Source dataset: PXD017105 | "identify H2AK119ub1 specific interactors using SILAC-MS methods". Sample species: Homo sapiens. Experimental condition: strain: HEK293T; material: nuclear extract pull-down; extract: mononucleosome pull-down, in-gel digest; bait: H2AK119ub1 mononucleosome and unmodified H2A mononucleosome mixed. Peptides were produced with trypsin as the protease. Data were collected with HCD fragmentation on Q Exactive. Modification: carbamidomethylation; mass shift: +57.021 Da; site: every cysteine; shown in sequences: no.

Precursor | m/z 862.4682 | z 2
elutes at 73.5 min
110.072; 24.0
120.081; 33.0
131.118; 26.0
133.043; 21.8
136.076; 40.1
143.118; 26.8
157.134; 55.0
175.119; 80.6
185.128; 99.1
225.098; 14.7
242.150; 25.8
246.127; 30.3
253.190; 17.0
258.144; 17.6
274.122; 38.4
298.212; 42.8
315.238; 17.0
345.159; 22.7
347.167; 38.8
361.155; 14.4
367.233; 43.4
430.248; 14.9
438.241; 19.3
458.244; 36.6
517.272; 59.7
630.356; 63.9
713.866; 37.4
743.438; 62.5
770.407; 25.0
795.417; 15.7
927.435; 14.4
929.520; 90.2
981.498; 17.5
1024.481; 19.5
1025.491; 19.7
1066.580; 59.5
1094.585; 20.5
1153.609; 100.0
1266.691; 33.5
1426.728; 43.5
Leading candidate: ALICISHWILGIGDR
Conf.: 99%
Also possible: none in contention
PTMs: only the fixed ones; Elemental formula: C78H126N22O20S; Theoretical neutral mass: 1722.9239 Da; Precursor error: -1.2 ppm; Backbone bonds with an ion: 11 of 14; Organism: Homo sapiens; Measured neutral mass: 1722.922 Da
Assigned peaks:
ion	m/z
H immonium	110.07
C(cam) immonium	133.04
a2	157.13
y1	175.12
b2	185.13
internal SH	225.10
internal IC-CO	246.13
internal IC	274.12
b3	298.21
y3	347.17
internal CIS	361.16
a4	430.25
b4	458.24
y5	517.27
y6	630.36
y12++	713.87
y7	743.44
y13++	770.41
b7	795.42
y8	929.52
b8	981.50
y9	1066.58
b9	1094.59
y10	1153.61
y11	1266.69
y12	1426.73